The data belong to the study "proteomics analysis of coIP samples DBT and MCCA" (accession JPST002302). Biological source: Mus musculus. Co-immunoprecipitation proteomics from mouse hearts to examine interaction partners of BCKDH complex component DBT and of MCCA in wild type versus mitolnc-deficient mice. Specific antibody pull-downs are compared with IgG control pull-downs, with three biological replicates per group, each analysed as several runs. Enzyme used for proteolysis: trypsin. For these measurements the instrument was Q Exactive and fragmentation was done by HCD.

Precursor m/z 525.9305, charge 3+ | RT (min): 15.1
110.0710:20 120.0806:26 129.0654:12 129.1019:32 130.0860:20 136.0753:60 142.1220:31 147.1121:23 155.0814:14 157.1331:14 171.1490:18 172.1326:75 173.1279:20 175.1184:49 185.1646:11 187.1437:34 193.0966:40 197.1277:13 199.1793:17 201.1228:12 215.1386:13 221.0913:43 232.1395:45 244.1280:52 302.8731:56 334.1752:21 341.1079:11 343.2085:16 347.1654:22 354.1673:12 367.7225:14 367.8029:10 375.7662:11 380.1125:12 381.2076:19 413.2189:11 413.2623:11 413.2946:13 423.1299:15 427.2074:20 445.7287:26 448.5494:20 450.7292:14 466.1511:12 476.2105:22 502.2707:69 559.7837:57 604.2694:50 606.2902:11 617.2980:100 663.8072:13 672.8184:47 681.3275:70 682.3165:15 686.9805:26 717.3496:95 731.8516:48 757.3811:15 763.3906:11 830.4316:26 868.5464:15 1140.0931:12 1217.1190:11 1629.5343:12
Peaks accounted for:
- y1 +R, 175.1184
- y3 +PA, 343.2085
- y6²⁺ +M[+31.9898]VR, 381.2076
- y7²⁺ +E, 445.7287
- y8²⁺ +L, 502.2707
- y9²⁺ +D, 559.7837
- y11²⁺ +QD, 681.3275
- y12²⁺ +T, 731.8516
- b2 +LT, 215.1386
- b10²⁺, 617.2980
- y11-NH3²⁺, 672.8184
- b2-H2O, 197.1277
- a2, 187.1437
Candidate peptides:
1. LTQDDLEM[+31.9898]VRPAR - very likely, 85%
Chemical formula: C64H110N20O24S
Monoisotopic mass: 1574.7723 Da
Explained intensity: 32%
Bonds covered: 8 of 12
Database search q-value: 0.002
From protein: Titin (Ttn, A2ASS6)
Location: 33844-33856
Taxon: Mus musculus
Order not fixed by the main ion series: Q3-D4, M8-R10, P11-A12